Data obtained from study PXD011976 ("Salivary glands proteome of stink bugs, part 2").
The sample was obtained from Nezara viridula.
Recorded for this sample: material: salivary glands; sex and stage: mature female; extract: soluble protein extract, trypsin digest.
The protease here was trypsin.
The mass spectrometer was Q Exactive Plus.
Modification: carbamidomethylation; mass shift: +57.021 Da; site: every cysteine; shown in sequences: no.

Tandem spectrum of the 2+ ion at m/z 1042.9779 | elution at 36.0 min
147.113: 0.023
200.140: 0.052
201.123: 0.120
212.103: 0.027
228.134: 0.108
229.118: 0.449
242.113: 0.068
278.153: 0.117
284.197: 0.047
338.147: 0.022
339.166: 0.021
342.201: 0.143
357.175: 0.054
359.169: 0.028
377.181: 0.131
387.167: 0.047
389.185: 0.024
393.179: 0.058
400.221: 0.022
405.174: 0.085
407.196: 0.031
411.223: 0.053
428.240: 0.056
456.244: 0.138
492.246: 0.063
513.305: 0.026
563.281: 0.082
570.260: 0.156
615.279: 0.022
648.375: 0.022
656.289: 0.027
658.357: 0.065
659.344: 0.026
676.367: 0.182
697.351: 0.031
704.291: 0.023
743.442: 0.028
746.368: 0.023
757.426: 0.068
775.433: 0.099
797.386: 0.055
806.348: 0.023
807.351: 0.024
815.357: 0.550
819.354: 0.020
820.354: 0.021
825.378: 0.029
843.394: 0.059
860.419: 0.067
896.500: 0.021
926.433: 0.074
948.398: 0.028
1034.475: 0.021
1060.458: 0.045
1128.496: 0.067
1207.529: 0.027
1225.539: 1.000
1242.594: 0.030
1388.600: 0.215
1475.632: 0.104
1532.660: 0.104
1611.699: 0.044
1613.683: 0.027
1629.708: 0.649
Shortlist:
#1 VELNPGSYPSDENIYEMK	confident, 99%
PTMs: none
Precursor mass error: +0.2 ppm
Intensity explained: 76%
Peak labels: 147.113 y_1; 200.140 internal-LN-CO; 201.123 a_2; 212.103 internal-NP; 228.134 internal-LN; 229.118 b_2; 242.113 internal-PGS; 278.153 y_2; 339.166 internal-ELN-H2O; 342.201 b_3; 357.175 internal-ELN; 389.185 y_3-H2O; 405.174 internal-PGSY; 407.196 y_3; 456.244 b_4; 570.260 y_4; 656.289 internal-PSDENI; 697.351 b_7; 797.386 y_6; 806.348 y_14-H2O²⁺; 815.357 y_14²⁺; 843.394 b_8-NH3; 860.419 b_8; 926.433 y_7; 1128.496 y_9; 1207.529 y_10-H2O; 1225.539 y_10; 1388.600 y_11; 1475.632 y_12; 1532.660 y_13; 1611.699 y_14-H2O; 1629.708 y_14